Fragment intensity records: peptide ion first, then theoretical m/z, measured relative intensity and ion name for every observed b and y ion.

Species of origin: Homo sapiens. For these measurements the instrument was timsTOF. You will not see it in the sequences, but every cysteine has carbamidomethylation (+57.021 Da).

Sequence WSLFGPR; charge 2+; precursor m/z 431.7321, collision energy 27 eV
272.172 869 (y2)
274.119 550 (b2)
329.193 434 (y3)
476.262 796 (y4)
589.346 369 (y5)
676.378 999 (y6)

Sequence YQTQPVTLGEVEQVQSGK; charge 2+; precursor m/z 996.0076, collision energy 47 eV
292.129 519 (b2)
419.225 372 (y4)
518.293 302 (y5)
521.235 813 (b4)
618.288 410 (b5)
646.352 403 (y6)
717.357 999 (b6)
775.394 163 (y7)
874.463 395 (y8)
931.488 457 (b8)
988.510 767 (b9)
1060.527 596 (y10)
1173.611 380 (y11)
1470.780 217 (y14)

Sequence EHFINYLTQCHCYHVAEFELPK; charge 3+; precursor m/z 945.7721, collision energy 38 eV
244.166 738 (y2)
267.109 563 (b2)
414.177 516 (b3)
486.292 999 (y4)
527.261 452 (b4)
633.361 484 (y5)
641.304 270 (b5)
804.367 420 (b6)
845.379 587 (y13²⁺)
883.874 634 (b13²⁺)
917.452 357 (b7)
1016.474 602 (y16²⁺)
1069.568 254 (y9)
1155.028 563 (y18²⁺)
1211.570 182 (y19²⁺)
1296.575 650 (b20²⁺)
1306.589 642 (b10)

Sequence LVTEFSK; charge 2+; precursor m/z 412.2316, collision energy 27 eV
213.160 817 (b2)
234.145 698 (y2)
381.213 999 (y3)
510.256 913 (y4)
611.304 719 (y5)
710.372 827 (y6)

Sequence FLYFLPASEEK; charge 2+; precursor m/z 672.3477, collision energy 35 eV
405.198 168 (y3)
424.223 440 (b3)
492.230 434 (y4)
571.292 266 (b4)
660.320 999 (y6)
684.376 266 (b5)
773.404 690 (y7)
920.472 342 (y8)
1083.536 461 (y9)

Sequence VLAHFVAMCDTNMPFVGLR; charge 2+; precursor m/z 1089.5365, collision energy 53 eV
284.197 977 (b3)
421.256 760 (b4)
568.324 608 (b5)
667.393 695 (b6)
688.414 999 (y6)
738.430 326 (b7)
819.455 467 (y7)
1029.501 847 (b9)
1034.545 293 (y9)
1149.572 619 (y10)
1610.749 217 (y14)

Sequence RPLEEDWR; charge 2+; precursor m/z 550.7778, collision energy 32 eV
361.198 999 (y2)
496.288 135 (b4)
605.268 169 (y4)
625.330 163 (b5)
740.357 833 (b6)
847.394 354 (y6)
926.437 250 (b7)
944.447 304 (y7)

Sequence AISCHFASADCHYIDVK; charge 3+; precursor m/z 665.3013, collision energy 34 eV
246.181 357 (y2)
361.208 357 (y3)
394.181 397 (b7²⁺)
474.292 483 (y4)
637.356 490 (y5)
716.318 463 (b6)
760.806 529 (b13²⁺)
774.414 146 (y6)
787.356 404 (b7)
817.348 549 (b14²⁺)
861.872 331 (y14²⁺)
874.388 496 (b8)
874.861 999 (b15²⁺)
924.396 357 (b16²⁺)
1060.452 225 (b10)

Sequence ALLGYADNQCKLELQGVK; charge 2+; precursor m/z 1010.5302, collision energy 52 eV
298.213 308 (b3)
303.203 659 (y3)
355.234 872 (b4)
431.261 436 (y4)
544.345 574 (y5)
589.334 340 (b6)
673.388 542 (y6)
786.472 999 (y7)
1106.494 202 (b10)
1202.656 414 (y10)
1476.715 457 (b13)

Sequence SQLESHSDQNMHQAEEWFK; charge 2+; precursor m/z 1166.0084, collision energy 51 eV
458.225 708 (b4)
545.257 190 (b5)
609.303 923 (y4)
769.348 632 (b7)
809.383 619 (y6)
884.374 999 (b8)
937.441 114 (y7)
1074.500 126 (y8)
1319.584 619 (y10)

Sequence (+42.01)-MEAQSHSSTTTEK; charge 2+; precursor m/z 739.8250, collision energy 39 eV
303.101 999 (b2)
374.138 298 (b3)
589.229 999 (b5)
890.421 328 (y8)
977.453 790 (y9)
1001.399 313 (b9)
1176.549 328 (y11)

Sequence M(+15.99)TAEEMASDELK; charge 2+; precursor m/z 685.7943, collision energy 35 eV
249.090 563 (b2)
260.197 267 (y2)
320.127 373 (b3)
389.239 436 (y3)
449.170 542 (b4)
504.266 478 (y4)
578.213 331 (b5)
591.298 999 (y5)
662.336 366 (y6)
780.290 267 (b7)
793.376 380 (y7)
922.419 598 (y8)
982.349 225 (b9)
1051.461 183 (y9)
1111.392 422 (b10)
1122.498 267 (y10)
1223.546 387 (y11)

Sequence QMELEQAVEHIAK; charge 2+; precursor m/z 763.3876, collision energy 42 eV
389.149 339 (b3)
468.293 547 (y4)
597.336 426 (y5)
696.404 78 (y6)
767.441 730 (y7)
830.371 530 (b7)
895.500 374 (y8)
1024.542 999 (y9)
1137.626 96 (y10)
1266.669 426 (y11)